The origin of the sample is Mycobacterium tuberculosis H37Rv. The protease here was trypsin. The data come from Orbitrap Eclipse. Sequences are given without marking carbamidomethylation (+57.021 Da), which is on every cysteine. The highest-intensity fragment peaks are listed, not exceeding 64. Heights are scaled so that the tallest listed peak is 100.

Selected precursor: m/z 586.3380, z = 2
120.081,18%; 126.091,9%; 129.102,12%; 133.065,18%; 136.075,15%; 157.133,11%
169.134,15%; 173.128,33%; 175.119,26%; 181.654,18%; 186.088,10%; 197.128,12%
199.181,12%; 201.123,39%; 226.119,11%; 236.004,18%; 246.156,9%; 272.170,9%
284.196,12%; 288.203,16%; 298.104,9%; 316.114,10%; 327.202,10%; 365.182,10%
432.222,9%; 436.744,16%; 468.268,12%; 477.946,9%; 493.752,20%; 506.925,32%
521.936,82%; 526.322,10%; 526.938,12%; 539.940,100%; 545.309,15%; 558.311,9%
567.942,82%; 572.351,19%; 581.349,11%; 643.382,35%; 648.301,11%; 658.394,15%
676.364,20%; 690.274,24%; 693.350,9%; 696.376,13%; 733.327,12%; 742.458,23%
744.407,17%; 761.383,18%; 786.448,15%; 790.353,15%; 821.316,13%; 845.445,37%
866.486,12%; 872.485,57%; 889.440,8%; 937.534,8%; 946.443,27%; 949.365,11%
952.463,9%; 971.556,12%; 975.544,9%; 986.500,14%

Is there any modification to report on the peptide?
No, none to report.

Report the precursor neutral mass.
Using (m/z − 1.00728) × 2, the mass is 1170.661 Da.

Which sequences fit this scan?
TVVPVTATDIR
Match confidence: 99%
Not ruled out: none in contention

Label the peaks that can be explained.
m/z 173.128: a2
m/z 175.119: y1
m/z 201.123: b2
m/z 288.203: y2
m/z 436.744: y8++
m/z 676.364: y6
m/z 872.485: y8
m/z 971.556: y9